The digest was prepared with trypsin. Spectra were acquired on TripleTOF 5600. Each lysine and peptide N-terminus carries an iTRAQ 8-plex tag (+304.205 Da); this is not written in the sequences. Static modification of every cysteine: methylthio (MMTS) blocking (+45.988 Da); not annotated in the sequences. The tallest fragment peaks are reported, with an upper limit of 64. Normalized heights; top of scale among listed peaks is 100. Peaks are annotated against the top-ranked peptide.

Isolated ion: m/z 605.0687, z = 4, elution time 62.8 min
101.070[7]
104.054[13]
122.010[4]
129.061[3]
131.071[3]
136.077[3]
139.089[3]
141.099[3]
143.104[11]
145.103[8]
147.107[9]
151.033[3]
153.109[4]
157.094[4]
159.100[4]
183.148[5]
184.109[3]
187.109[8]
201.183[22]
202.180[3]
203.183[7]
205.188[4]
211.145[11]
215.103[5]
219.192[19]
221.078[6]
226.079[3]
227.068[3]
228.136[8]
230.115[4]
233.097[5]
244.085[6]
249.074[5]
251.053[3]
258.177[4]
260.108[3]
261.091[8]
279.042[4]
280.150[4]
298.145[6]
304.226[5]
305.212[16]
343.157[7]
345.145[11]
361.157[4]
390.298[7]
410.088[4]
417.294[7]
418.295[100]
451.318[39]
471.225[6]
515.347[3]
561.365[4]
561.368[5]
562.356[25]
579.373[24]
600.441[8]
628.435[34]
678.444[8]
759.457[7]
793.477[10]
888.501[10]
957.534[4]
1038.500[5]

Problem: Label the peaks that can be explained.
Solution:
418.295: b1
451.318: y1
628.435: b3
562.356: y2-NH3
579.373: y2
305.212: tag ion
104.054: imm M
211.145: internal PL
888.501: b5
793.477: y4
678.444: y3
600.441: a3
261.091: internal ME
187.109: internal DV-CO
390.298: a1
101.070: imm Q
471.225: internal PLME
221.078: internal CV-CO
233.097: internal MT
183.148: internal PL-CO
249.074: internal CV
215.103: internal DV
410.088: internal MEC
561.365: y2-H2O
230.115: internal TQ
515.347: b2
260.108: internal QM

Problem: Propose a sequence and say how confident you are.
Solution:
1. LPLMECVQMTQDVQK	99%

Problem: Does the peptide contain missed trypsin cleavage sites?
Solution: Missed cleavages: none.